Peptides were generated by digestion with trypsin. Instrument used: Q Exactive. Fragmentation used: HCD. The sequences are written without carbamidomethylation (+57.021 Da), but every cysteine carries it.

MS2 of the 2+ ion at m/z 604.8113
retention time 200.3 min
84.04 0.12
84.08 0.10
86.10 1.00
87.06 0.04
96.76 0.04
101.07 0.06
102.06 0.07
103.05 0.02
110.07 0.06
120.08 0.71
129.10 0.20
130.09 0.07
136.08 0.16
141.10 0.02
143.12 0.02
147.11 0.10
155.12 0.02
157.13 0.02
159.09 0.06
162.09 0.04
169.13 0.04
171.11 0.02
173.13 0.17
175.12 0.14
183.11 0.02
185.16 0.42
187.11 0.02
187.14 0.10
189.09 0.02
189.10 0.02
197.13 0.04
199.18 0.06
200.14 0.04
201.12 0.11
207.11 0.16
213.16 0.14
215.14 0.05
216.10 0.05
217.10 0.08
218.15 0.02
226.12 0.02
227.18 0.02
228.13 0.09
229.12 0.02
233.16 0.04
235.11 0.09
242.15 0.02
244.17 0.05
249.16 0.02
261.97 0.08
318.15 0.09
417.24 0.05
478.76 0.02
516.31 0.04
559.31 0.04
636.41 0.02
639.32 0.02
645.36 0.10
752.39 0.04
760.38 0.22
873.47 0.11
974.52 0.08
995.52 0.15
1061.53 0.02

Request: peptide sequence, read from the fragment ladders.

The precursor sits at m/z 604.8113 with charge 2+, so the neutral mass is 1207.608 Da.

Stepping through the y ions from the C-terminus, beginning from water plus a proton (19.018):
y1 175.12: +156.10 = R
y3 417.24: +242.12 = a gap that fits E + L/I, or K + N, or N + Q (order open)
y4 516.31: +99.07 = V
y5 645.36: +129.05 = E
y6 760.38: +115.02 = D
y7 873.47: +113.09 = L/I
y8 974.52: +101.05 = T
y9 1061.53: +87.01 = S
End of the y ladder to MH+: 147.09 = F

From these steps alone: FSTLDEV<gap 242.12>R. Any L could be I.

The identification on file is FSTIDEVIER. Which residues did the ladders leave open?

IE weighs 242.127, for the gap of 242.12.
Whole peptide: calculated 1207.608 Da, measured 1207.608.

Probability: 0.99
Ions assigned:
| m/z | ion |
|---|---|
| 84.04 | E-18 immonium |
| 86.10 | L/I immonium |
| 102.06 | E immonium |
| 120.08 | F immonium |
| 175.12 | y1 |
| 185.16 | int(VI-28) |
| 187.14 | int(TI-28) |
| 189.09 | int(ST) |
| 197.13 | int(TI-18) |
| 201.12 | int(ID-28) |
| 207.11 | a2 |
| 213.16 | int(VI) |
| 215.14 | int(TI) |
| 217.10 | b2-18 |
| 229.12 | int(ID) |
| 235.11 | b2 |
| 318.15 | b3-18 |
| 417.24 | y3 |
| 478.76 | y8-18^2+ |
| 516.31 | y4 |
| 645.36 | y5 |
| 760.38 | y6 |
| 873.47 | y7 |
| 974.52 | y8 |
| 1061.53 | y9 |